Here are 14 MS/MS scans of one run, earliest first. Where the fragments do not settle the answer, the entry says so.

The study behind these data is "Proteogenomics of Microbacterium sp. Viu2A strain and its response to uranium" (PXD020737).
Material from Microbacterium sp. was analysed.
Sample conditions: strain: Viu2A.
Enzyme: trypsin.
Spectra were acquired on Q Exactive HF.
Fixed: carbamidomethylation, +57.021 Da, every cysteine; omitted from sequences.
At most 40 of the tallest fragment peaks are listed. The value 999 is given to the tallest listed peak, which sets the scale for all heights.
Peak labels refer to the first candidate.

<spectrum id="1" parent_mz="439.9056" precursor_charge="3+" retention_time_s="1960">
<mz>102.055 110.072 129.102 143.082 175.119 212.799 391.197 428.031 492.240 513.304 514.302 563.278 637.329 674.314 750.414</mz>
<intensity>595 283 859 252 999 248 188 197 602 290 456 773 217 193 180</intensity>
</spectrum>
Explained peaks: imm E (102.06), y1 (175.12), y3 (391.20), y4 (492.24), b5 (513.30), y5 (563.28), y6-H2O (674.31)
Likeliest peptide: AKLAEIEATSER
Estimated probability: 90%

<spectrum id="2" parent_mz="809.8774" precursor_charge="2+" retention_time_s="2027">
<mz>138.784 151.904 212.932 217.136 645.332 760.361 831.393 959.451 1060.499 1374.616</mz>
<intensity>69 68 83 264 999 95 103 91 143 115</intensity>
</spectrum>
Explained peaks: a2 (217.14), y6 (645.33), y7 (760.36), y8 (831.39), y9 (959.45), y10 (1060.50), y14 (1374.62)
Likeliest peptide: MIDAGATQADPGSTQR
Estimated probability: 90%

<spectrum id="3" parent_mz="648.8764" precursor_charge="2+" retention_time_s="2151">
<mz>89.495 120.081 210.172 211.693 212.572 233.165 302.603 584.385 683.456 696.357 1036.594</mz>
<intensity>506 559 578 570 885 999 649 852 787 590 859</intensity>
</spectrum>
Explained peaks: imm F (120.08), a2 (233.17), y5 (584.39), y6 (683.46), y9 (1036.59)
Likeliest peptide: FIESHVLARPK
Estimated probability: 90%

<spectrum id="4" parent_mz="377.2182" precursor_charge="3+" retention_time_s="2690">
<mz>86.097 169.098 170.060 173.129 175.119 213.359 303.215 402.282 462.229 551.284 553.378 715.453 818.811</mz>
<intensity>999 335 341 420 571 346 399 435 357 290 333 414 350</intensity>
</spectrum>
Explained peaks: imm L/I (86.10), PA internal (169.10), y1 (175.12), y2 (303.22), y3 (402.28), b6-CH4SO (551.28), y6 (715.45)
Likeliest peptide: M[Oxidation]PAVAELVKR
Estimated probability: 90%

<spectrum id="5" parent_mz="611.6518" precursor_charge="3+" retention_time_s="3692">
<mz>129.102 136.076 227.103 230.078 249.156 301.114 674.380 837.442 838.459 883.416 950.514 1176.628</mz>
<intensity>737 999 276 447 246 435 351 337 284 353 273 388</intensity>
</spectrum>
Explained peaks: y1-H2O (129.10), imm Y (136.08), PE internal (227.10), b2 (230.08), b3 (301.11), y5 (674.38), y6 (837.44), b8 (883.42), y9 (1176.63)
Likeliest peptide: DNALKDPELYEELRK
Estimated probability: 90%

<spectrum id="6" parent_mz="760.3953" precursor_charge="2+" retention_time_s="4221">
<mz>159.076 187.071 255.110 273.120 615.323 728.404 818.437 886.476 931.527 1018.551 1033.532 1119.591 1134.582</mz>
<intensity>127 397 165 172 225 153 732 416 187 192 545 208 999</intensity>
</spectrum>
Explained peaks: SA internal (159.08), b3-H2O (255.11), b3 (273.12), y6 (615.32), y7 (728.40), y9 (886.48), y10 (1033.53), y11 (1134.58)
Likeliest peptide: GSQITFSALGQSAPR
Estimated probability: 90%

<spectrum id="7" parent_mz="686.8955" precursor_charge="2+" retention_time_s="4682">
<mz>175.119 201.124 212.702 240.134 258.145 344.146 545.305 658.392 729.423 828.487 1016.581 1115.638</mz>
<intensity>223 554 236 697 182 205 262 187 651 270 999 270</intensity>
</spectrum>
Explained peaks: y1 (175.12), TV internal (201.12), b3-H2O (240.13), b3 (258.15), y5 (545.31), y6 (658.39), y7 (729.42), b9 (828.49), y10 (1016.58), y11 (1115.64)
Likeliest peptide: ASVVSTVALAEVAR
Estimated probability: 90%

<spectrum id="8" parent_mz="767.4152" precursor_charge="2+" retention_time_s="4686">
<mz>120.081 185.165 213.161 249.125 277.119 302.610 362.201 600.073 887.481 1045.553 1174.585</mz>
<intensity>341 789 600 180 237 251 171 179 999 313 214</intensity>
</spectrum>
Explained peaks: imm F (120.08), a2 (185.17), b2 (213.16), FE internal (277.12), y3 (362.20), y8 (887.48), y10 (1045.55), y11 (1174.59)
Likeliest peptide: IVFEGTPTDLVSQK
Estimated probability: 90%

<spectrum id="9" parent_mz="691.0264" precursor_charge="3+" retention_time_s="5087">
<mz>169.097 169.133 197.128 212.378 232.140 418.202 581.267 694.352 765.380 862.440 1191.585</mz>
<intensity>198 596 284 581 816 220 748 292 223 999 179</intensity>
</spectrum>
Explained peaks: AP internal (169.10), PV-CO internal (169.13), PV internal (197.13), y2 (232.14), y4 (418.20), y5 (581.27), y6 (694.35), y7 (765.38), y8 (862.44), y11 (1191.59)
Likeliest peptide: GAPVFTAHVSIEPALYADGR
Estimated probability: 90%

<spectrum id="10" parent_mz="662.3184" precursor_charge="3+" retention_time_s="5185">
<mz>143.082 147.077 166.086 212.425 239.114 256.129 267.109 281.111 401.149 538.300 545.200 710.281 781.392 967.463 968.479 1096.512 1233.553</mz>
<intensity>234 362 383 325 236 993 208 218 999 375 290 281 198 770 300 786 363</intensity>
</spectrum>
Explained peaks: a2 (147.08), TH internal (239.11), b3-H2O (256.13), HE internal (267.11), y4 (538.30), y6 (781.39), y7 (967.46), y8 (1096.51), y9 (1233.55)
Likeliest peptide: SSVLTYTHEWQDYVTR
Estimated probability: 90%

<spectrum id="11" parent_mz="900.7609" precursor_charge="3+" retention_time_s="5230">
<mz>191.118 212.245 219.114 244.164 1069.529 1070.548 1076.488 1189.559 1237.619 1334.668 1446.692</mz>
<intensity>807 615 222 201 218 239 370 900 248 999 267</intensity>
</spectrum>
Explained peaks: a2 (191.12), b2 (219.11), y2 (244.16), y9 (1069.53), y11 (1237.62), y12 (1334.67)
Likeliest peptide: AFETGAGGSAASMDLPPAPEFDHISPK
Estimated probability: 60%
Could also be: something else (prob. 40%)

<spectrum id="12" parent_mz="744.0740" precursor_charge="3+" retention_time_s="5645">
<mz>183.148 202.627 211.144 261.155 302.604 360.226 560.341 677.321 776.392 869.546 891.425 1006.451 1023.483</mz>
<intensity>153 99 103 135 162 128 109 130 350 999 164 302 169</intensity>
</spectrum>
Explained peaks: PL-CO internal (183.15), PL internal (211.14), y3 (261.16), y4 (360.23), y6 (560.34), b5 (677.32), b6 (776.39), y9 (869.55), b7 (891.43), b8 (1006.45)
Likeliest peptide: DYRIEVDDKGAVPLVSLVGGK
Estimated probability: 90%

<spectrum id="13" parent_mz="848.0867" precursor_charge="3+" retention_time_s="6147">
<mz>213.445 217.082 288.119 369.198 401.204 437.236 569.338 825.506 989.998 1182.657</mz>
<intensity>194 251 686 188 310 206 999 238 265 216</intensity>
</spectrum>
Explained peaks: b2 (217.08), b3 (288.12), y3 (369.20), b4 (401.20), PPIE internal (437.24), y18++ (990.00)
Likeliest peptide: TDALYPPIEPYETGELLVGDGHR
Estimated probability: 60%
Could also be: something else (prob. 40%)

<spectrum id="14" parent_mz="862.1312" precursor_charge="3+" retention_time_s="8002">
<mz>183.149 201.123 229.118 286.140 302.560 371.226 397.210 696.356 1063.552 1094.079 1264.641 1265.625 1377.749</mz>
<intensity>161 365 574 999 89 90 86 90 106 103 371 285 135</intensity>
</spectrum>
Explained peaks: a2 (201.12), b2 (229.12), b3 (286.14), PIAD internal (397.21), y9 (1063.55), y12 (1264.64), b14 (1377.75)
Likeliest peptide: DLGIPIADLADLIGGSPQHNAEVLR
Estimated probability: 60%
Could also be: something else (prob. 40%)